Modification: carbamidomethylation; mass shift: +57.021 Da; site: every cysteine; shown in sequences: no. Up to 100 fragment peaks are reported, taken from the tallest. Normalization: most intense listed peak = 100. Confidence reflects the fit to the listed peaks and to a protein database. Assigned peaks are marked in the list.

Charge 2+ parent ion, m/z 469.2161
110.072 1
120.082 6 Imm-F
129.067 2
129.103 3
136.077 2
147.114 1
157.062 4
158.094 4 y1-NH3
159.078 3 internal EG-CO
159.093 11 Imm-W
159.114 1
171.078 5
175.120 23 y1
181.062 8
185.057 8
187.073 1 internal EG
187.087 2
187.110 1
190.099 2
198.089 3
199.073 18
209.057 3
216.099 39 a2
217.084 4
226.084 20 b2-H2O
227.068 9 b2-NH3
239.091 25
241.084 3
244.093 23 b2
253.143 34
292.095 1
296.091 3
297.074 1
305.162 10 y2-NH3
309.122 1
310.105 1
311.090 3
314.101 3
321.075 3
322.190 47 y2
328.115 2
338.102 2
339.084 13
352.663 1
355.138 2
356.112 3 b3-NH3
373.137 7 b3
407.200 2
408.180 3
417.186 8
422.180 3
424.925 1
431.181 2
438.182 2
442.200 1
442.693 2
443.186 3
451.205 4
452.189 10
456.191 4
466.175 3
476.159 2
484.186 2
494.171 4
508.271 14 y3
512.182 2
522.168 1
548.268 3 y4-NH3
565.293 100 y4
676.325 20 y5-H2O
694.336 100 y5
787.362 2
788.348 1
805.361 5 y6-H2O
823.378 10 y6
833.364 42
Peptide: NEEGWFR
Assignment confidence: near certain
Monoisotopic mass: 936.4090 Da; Precursor error: +9.2 ppm; Observed mass: 936.418 Da

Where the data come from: The sample analysed here came from Homo sapiens. Cleaved with trypsin. The fragments were produced by HCD.